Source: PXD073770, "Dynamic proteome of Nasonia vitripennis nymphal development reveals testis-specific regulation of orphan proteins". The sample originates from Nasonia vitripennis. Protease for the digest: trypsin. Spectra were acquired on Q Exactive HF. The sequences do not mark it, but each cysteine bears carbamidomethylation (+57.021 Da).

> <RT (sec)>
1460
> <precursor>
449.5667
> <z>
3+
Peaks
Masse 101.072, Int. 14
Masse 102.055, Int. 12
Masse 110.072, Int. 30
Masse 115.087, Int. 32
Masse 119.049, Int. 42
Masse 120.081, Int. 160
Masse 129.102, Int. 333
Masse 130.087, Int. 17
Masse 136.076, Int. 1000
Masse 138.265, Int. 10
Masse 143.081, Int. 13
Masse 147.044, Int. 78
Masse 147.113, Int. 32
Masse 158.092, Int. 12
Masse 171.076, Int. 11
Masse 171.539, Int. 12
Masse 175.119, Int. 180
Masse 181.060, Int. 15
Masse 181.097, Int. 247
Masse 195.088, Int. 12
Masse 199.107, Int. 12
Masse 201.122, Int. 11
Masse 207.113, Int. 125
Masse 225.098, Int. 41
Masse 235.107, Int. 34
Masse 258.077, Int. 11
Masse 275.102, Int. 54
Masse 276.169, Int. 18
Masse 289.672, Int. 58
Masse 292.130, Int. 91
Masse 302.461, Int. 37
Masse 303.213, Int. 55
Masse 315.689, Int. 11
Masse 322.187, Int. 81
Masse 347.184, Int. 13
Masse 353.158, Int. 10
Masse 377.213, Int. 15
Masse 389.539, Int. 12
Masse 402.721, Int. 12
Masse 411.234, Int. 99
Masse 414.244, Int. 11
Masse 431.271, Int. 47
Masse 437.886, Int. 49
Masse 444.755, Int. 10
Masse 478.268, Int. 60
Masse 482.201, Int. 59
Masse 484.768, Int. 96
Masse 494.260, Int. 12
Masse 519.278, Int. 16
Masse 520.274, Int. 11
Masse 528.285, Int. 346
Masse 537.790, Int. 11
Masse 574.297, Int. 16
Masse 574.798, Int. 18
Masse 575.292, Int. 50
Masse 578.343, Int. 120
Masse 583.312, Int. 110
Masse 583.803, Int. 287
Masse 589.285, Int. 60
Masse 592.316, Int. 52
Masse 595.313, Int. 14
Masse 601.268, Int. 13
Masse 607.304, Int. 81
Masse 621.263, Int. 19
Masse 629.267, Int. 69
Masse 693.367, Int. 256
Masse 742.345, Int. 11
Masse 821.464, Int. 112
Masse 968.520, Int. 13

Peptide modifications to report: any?
Modifications to report: none.

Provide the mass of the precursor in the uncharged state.
1345.678 Da, obtained as 3 × (m/z − 1.00728).

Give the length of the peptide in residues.
10 residues long.

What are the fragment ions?
175.119 y1 +R, 303.213 y2 +K, 431.271 y3 +Q, 578.343 y4 +F, 289.672 y4^2, 693.367 y5 +D, 347.184 y5^2, 821.464 y6 +K, 411.234 y6^2, 968.520 y7 +F, 484.768 y7^2, 528.285 y8^2 +S, 592.316 y9^2 +Q, 292.130 b2 +YQ, 158.092 y1-NH3, 414.244 y3-NH3, 402.721 y6-NH3^2, 519.278 y8-H2O^2, 583.312 y9-H2O^2, 583.803 y9-NH3^2, 275.102 b2-NH3, 207.113 internal SF-CO, 235.107 internal SF, 276.169 internal FK, 101.072 imm(Q), 120.081 imm(F), 136.076 imm(Y)

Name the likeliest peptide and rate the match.
YQSFKDFQKR
Certainty: 99%

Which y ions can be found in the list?
y1, y2, y3, y4, y5, y6, y7, y8 and y9.

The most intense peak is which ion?
Ion imm(Y) is the peak at m/z 136.076: the immonium ion of tyrosine.